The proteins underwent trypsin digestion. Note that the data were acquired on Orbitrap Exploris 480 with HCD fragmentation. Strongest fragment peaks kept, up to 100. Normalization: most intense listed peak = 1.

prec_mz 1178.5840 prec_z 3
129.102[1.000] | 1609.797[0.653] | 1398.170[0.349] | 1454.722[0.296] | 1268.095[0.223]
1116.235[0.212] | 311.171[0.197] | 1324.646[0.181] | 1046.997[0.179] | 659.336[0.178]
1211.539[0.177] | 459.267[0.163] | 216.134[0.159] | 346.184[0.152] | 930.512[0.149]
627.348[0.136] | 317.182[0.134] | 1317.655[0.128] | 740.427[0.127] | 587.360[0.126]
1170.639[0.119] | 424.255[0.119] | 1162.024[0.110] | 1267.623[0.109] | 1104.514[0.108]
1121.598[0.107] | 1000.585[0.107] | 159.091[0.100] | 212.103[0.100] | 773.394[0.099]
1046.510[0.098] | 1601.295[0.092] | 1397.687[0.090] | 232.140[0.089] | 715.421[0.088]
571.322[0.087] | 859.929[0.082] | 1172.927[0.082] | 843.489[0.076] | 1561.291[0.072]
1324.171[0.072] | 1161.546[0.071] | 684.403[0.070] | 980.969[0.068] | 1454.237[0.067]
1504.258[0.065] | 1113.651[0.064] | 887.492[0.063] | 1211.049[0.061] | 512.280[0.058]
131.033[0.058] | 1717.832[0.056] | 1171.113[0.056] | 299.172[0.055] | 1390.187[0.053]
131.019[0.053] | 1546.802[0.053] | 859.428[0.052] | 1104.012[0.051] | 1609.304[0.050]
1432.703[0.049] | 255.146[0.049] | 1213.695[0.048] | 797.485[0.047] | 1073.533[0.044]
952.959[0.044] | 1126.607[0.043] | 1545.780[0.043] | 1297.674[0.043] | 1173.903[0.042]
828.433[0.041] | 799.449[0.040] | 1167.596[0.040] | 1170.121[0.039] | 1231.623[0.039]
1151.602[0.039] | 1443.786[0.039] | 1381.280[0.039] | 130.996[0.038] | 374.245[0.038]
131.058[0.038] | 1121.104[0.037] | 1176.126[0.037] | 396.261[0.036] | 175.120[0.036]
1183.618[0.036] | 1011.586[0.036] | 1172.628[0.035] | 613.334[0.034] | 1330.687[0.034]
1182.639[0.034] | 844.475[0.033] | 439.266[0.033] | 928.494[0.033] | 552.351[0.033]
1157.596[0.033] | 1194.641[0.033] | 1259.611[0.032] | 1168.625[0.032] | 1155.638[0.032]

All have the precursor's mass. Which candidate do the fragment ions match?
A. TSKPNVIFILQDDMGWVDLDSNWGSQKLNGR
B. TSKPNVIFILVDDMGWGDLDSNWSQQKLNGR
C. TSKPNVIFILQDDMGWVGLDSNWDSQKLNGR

Selected: B, TSKPNVIFILVDDMGWGDLDSNWSQQKLNGR.

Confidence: 0.90
What each peak is: y1 (175.120) | y2 (232.140) | y3 (346.184) | y4 (459.267) | y5 (587.360) | y6 (715.421) | y7 (843.489) | y8 (930.512) | y11 (1317.655) | y11 2+ (659.336) | y12 (1432.703) | y13 (1545.780) | y13 2+ (773.394) | y15 (1717.832) | y15 2+ (859.428) | y17 2+ (980.969) | y19 2+ (1104.012) | y21 2+ (1211.049) | y24 2+ (1397.687) | y25 2+ (1454.237) | y28 2+ (1609.304) | b3 (317.182) | b6 (627.348) | b7 (740.427) | b8 (887.492) | b9 (1000.585) | b10 (1113.651) | b3-H2O (299.172) | precursor-NH3 3+ (1172.927) | int(PNV) (311.171) | int(IFI) (374.245) | int(PNVI) (424.255) | int(KPNV) (439.266) | int(PNVIF) (571.322) | imm. W (159.091) | y15 2+ 13C (859.929) | y19 2+ 13C (1104.514)